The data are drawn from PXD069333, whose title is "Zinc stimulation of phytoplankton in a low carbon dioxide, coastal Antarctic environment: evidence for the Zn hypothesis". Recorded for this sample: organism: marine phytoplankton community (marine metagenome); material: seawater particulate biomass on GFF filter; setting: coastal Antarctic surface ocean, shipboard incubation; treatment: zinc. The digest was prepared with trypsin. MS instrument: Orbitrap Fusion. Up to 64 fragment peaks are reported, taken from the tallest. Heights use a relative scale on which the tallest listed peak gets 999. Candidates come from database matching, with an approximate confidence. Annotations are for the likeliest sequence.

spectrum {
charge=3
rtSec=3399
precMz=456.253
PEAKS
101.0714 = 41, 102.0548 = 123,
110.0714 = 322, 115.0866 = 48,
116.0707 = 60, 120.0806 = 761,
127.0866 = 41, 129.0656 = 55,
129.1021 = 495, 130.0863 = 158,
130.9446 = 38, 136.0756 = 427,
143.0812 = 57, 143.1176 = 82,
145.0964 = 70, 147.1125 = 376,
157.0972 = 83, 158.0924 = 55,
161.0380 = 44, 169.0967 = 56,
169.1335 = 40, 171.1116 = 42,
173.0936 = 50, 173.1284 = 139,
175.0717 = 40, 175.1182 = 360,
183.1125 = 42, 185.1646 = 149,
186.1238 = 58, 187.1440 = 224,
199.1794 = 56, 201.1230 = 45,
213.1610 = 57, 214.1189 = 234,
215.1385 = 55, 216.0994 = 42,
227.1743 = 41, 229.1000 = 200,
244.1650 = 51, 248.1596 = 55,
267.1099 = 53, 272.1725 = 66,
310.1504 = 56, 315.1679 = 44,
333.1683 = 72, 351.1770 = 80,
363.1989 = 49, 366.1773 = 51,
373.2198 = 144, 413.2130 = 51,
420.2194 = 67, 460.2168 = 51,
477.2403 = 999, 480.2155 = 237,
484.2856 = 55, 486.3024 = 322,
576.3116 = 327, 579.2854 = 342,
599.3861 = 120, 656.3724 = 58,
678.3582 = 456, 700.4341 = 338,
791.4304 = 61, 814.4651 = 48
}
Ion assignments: y1 = 175.1182, y3 = 363.1989, y4 = 420.2194, y5 = 477.2403, y6 = 576.3116, b4 = 480.2155, b5 = 579.2854, b6 = 678.3582, b7 = 791.4304, y1-NH3 = 158.0924, y5-NH3 = 460.2168, a1 = 101.0714, int. VGG = 214.1189, imm H = 110.0714
Potential peptides: {"QVHDVVLVGGSTR": "probable"}
Modified residues: none | Intensity explained: 38% | Bond coverage: 8 of 12 | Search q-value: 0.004 | Observed mass: 1365.737 Da | Order not shown by the fragments: Q1-D4, S11-T12